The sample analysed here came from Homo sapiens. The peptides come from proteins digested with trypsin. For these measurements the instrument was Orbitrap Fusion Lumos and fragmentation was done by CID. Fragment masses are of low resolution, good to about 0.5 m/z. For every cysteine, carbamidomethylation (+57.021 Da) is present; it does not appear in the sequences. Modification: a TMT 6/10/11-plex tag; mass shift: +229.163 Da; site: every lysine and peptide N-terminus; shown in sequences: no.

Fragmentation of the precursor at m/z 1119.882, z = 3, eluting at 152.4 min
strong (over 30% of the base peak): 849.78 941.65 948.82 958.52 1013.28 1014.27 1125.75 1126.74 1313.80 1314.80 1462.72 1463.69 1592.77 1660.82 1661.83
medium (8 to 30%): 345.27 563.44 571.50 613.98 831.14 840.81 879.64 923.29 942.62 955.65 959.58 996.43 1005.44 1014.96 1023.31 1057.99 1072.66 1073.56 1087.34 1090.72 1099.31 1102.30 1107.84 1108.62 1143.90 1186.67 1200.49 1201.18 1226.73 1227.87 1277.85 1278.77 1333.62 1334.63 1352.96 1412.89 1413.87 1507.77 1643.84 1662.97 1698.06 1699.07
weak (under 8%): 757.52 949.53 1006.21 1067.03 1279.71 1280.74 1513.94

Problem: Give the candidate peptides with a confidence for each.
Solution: DPSSNDINGGM[Oxidation]EPTPSTVSTPSPSADLLGLR
Probability correct: 99%

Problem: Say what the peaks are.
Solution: 345.27 [y3 or b1] | 563.44 [y11^2] | 571.50 [y5] | 613.98 [y12^2] | 831.14 [b14^2] | 849.78 [y17^2] | 879.64 [b15^2] | 923.29 [b16^2] | 941.65 [y9] | 942.62 [y9 M+1] | 948.82 [y19^2] | 958.52 [b7] | 959.58 [b7 M+1] | 1013.28 [y20^2] | 1014.27 [b18-18^2] | 1023.31 [b18^2] | 1072.66 [b8] | 1073.56 [b8 M+1] | 1125.75 [y11] | 1126.74 [y11 M+1] | 1143.90 [y23^2] | 1186.67 [b10] | 1226.73 [y12] | 1227.87 [y12 M+1] | 1313.80 [y13] | 1333.62 [b11] | 1334.63 [b11 M+1] | 1412.89 [y14] | 1413.87 [y14 M+1] | 1462.72 [b12] | 1463.69 [b12 M+1] | 1513.94 [y15] | 1643.84 [b14-17] | 1660.82 [b14] | 1661.83 [b14 M+1] | 1698.06 [y17] | 1699.07 [y17 M+1]

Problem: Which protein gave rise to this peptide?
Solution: AP-2 complex subunit alpha-1 (AP2A1, O95782), residues 634 to 664.

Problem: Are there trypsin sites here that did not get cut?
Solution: None were missed.

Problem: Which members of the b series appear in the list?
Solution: b7, b8, b10, b11, b12, b14, b15, b16 and b18.

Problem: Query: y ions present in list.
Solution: y5, y9, y11, y12, y13, y14, y15, y17, y19, y20 and y23.